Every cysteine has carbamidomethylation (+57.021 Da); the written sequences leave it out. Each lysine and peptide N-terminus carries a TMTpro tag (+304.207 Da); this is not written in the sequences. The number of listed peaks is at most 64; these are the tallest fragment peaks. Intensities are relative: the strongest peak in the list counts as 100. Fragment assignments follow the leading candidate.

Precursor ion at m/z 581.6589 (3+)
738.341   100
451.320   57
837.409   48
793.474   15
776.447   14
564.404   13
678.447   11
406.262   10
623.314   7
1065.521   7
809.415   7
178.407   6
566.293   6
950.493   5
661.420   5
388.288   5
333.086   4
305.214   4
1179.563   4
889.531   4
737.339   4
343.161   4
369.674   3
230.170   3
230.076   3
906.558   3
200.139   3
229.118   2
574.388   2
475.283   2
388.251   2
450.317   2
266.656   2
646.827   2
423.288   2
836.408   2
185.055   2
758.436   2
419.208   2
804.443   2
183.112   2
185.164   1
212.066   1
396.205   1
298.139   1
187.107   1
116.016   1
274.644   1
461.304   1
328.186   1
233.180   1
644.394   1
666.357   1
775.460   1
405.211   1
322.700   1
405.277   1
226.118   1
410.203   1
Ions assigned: 451.320 -> y1 +K; 564.404 -> y2 +L; 678.447 -> y3 +N; 793.474 -> y4 +D; 906.558 -> y5 +L; 406.262 -> b1 +T; 566.293 -> b2 +C; 623.314 -> b3 +G; 738.341 -> b4 +D; 837.409 -> b5 +V; 950.493 -> b6 +L; 1065.521 -> b7 +D; 1179.563 -> b8 +N; 661.420 -> y3-17; 775.460 -> y4-18; 776.447 -> y4-17; 889.531 -> y5-17; 809.415 -> a5; 229.118 -> LD internal; 230.076 -> DN internal; 328.186 -> DVL internal; 333.086 -> CGD internal; 343.161 -> LDN internal; 305.214 -> tag ion
Matches:
#1 TCGDVLDNLK - 99%
Mods: only the fixed ones | Molecular formula: C62[13C]14H129N15[15N]4O24S | Precursor mass error: +1.1 ppm | Source protein: Spermine synthase (SMS, P52788) | Species: Homo sapiens | Order not fixed by the main ion series: none

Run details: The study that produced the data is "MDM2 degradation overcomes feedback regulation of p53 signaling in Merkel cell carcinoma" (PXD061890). The sample comes from Homo sapiens. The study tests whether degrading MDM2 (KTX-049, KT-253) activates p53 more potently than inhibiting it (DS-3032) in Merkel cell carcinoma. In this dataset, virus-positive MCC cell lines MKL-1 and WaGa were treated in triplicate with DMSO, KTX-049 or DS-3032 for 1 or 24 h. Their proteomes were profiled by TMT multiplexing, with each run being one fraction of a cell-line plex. Proteins were subjected to digestion with trypsin. Fragmentation: HCD; instrument: Orbitrap Fusion Lumos.